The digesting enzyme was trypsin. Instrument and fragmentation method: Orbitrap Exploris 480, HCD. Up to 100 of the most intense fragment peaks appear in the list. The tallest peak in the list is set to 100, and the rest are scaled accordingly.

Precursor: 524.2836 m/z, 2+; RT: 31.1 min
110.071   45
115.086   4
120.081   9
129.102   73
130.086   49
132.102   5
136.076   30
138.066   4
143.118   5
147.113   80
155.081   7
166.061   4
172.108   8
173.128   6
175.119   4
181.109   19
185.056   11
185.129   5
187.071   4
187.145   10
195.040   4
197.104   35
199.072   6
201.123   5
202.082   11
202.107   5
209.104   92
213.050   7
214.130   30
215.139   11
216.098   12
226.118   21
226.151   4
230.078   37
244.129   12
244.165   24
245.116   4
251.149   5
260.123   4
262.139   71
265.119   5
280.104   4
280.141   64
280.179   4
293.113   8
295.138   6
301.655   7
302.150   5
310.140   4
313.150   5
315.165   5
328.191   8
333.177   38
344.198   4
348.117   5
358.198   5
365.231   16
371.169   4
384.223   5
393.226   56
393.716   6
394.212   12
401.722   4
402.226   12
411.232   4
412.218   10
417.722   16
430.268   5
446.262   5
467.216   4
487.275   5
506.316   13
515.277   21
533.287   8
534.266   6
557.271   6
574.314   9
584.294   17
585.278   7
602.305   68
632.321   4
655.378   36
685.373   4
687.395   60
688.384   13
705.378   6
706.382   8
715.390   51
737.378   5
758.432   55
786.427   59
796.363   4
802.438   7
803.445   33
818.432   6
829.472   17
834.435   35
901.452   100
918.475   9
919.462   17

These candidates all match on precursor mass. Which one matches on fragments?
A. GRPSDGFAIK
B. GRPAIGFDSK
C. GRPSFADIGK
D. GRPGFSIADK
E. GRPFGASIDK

D

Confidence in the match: 0.99
Marked peaks: y1 147.113; y2 262.139; y3 333.177; y4 446.262; y7 737.378; y8 834.435; y8(2+) 417.722; b2 214.130; b5 515.277; b6 602.305; b6(2+) 301.655; b7 715.390; b7(2+) 358.198; b8 786.427; b8(2+) 393.716; b9 901.452; y1-H2O 129.102; y1-NH3 130.086; y2-H2O 244.129; y2-NH3 245.116; y3-H2O 315.165; b2-NH3 197.104; b6-H2O 584.294; b6-NH3 585.278; a5 487.275; a6 574.314; a7 687.395; a8 758.432; internal-PG 155.081; internal-SI-CO 173.128; internal-IA 185.129; internal-AD 187.071; internal-SI 201.123; internal-PGF 302.150; imm(F) 120.081